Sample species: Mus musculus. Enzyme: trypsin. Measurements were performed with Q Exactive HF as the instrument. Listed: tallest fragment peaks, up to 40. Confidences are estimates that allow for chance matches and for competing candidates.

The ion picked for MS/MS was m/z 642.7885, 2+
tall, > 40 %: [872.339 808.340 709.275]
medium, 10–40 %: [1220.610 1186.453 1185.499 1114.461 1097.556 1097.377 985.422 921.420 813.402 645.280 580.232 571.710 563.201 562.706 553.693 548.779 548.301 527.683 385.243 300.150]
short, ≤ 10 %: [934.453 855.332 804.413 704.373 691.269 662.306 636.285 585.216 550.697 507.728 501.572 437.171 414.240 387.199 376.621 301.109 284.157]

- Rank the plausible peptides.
  VAELYEEEM[+15.9949]R
Reliability: 99%

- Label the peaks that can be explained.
  580.23 -> y_4, 709.28 -> y_5, 872.34 -> y_6, 985.42 -> y_7, 1114.46 -> y_8, 1185.50 -> y_9, 300.15 -> b_3, 563.20 -> y_4-NH3, 645.28 -> y_5-CH4SO, 691.27 -> y_5-H2O, 808.34 -> y_6-CH4SO, 921.42 -> y_7-CH4SO